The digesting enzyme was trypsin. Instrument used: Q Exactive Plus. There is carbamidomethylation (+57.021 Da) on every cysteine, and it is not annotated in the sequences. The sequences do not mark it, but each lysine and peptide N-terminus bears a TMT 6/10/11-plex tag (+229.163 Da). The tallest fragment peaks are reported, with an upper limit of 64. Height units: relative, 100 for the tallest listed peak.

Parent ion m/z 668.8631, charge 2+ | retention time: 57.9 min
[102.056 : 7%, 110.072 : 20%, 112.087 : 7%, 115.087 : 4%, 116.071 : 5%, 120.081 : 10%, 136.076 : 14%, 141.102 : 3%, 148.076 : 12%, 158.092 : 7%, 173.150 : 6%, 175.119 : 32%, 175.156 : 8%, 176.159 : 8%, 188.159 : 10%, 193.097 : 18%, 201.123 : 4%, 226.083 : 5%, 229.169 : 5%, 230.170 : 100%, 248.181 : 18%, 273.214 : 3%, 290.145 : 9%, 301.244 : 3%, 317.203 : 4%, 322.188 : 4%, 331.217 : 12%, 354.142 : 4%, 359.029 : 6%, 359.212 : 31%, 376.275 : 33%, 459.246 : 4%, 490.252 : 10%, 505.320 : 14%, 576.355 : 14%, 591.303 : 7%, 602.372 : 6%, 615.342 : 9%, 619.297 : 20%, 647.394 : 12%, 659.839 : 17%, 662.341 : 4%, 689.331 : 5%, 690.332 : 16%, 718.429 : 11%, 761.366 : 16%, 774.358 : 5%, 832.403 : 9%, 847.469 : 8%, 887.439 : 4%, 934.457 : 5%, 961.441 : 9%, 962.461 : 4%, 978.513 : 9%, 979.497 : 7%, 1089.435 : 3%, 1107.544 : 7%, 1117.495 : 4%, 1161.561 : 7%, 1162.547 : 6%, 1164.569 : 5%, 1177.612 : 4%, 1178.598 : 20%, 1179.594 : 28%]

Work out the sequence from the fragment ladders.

For the precursor at m/z 668.8631 in charge state 2+, the neutral mass is 1335.712 Da.

From the C-terminus, the y series, with water plus one proton (19.018) as its origin:
y1 376.275: +357.257 = K(+229.16)
y2 505.320: +129.045 = E
y3 576.355: +71.035 = A
y4 647.394: +71.039 = A
y5 718.429: +71.035 = A
y6 847.469: +129.040 = E
y7 978.513: +131.044 = M
Remainder from the last y ion to MH+: 358.21 = E with the terminal +229.16

b series, reading in from the N-terminus, initial value a proton (1.007):
b1 359.212: +358.205 = E with the terminal +229.16
b2 490.252: +131.040 = M
b3 619.297: +129.045 = E
b4 690.332: +71.035 = A
b5 761.366: +71.034 = A
b6 832.403: +71.037 = A
b7 961.441: +129.038 = E
Delta (MH+ - H2O - last b): 357.27 = K(+229.16)

Peptide: EMEAAAEK | calculated mass: 1335.711 Da.

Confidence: confident
Fragment annotation: 102.056 = imm. E | 230.170 = intact tag | 331.217 = a1 | 359.212 = b1 | 376.275 = y1 | 490.252 = b2 | 505.320 = y2 | 576.355 = y3 | 591.303 = a3 | 619.297 = b3 | 647.394 = y4 | 662.341 = a4 | 690.332 = b4 | 718.429 = y5 | 761.366 = b5 | 832.403 = b6 | 847.469 = y6 | 961.441 = b7 | 978.513 = y7